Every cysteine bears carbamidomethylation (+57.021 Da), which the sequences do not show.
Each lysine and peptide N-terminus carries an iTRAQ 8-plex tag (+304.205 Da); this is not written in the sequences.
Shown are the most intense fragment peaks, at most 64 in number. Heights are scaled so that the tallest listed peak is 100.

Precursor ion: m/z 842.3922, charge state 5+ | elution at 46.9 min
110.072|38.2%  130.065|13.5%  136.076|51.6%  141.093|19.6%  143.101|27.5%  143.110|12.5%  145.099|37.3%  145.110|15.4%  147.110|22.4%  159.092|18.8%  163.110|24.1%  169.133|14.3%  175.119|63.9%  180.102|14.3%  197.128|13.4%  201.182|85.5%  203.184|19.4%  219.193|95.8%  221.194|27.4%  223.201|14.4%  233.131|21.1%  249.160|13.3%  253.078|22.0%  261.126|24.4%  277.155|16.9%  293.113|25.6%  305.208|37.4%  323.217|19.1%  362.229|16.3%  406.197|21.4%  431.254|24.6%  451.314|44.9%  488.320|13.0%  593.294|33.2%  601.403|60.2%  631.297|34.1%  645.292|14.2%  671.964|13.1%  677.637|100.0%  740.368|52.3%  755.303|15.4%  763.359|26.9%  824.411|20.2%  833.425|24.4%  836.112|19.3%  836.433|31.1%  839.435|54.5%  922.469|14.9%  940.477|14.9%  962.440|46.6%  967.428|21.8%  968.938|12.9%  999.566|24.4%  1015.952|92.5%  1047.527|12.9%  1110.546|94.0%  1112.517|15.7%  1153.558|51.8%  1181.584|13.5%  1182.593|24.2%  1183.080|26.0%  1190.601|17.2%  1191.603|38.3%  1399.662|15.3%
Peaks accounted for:
m/z 110.072: immonium H
m/z 136.076: immonium Y
m/z 175.119: y1
m/z 406.197: int LYE
m/z 593.294: b3
m/z 631.297: y5
m/z 645.292: y16+++
m/z 677.637: y17+++
m/z 740.368: b4
m/z 755.303: y12++
m/z 839.435: b5
m/z 922.469: b6-H2O
m/z 940.477: b6
m/z 967.428: y16++
m/z 1015.952: y17++
m/z 1399.662: b11
Possible sequences:
- CGAFVTTDGGELM(ox)LYELPPVEVHSCDQNHPCQAR, probability 90%
Calculated monoisotopic mass: 4206.9174 Da; Precursor error: +1.7 ppm; Bond coverage: 10 of 33; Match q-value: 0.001; From protein: Uncharacterized protein (C7M84_005657, A0A423TH11); Position in protein: 24-57; Observed mass: 4206.925 Da; Residues the ladder does not order: C1-A3, T7-E11, L12-L17, P19-V22, H23-H29, P30-A33

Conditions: Taxon: Penaeus vannamei. Recorded for this sample: material: hepatopancreas; treatment: white spot syndrome virus infection; time: 12 h post infection. Enzyme used for proteolysis: trypsin. Mass spectrometer used: Q Exactive HF.